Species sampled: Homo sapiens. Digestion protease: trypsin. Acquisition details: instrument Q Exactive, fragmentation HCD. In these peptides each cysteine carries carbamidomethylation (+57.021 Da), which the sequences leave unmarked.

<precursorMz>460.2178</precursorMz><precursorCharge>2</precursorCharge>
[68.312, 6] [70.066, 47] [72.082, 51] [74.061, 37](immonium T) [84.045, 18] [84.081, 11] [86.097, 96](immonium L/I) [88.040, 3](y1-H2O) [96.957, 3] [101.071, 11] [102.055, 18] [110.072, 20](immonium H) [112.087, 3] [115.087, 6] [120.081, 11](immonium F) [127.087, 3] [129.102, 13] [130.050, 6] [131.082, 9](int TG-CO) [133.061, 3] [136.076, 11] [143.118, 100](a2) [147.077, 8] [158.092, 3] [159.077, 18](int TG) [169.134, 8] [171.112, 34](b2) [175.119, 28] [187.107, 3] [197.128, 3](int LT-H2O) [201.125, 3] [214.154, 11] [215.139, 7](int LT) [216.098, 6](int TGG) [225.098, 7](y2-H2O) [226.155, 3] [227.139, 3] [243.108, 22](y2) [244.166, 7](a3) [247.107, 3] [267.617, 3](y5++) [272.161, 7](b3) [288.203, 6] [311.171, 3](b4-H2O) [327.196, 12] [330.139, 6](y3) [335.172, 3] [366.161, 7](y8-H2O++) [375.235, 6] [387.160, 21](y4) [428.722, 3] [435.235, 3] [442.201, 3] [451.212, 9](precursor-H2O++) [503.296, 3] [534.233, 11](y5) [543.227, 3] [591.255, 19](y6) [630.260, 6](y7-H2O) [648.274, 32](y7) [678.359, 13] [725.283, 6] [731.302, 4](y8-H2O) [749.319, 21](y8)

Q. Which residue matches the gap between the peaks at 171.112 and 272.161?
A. The interval measures 101.049 and matches threonine (T), residue mass 101.048.

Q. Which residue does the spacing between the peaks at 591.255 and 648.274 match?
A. The interval measures 57.019 and matches glycine (G), residue mass 57.021.

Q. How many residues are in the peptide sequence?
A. Number of residues: 10.

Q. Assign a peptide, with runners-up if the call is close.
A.
- GLTGGFGSHS - 99%

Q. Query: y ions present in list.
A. y2, y3, y4, y5, y6, y7 and y8.

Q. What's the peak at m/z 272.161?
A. m/z 272.161 represents b3, namely the first 3 residues (GLT), charge 1+.

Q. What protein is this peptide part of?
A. Keratin, type II cuticular Hb3 (KRT83, P78385), residues 45 to 54; number of other genes with the same peptide: 2.

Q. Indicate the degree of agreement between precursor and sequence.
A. m/z calculated: 460.2170. Resulting error: +1.6 ppm.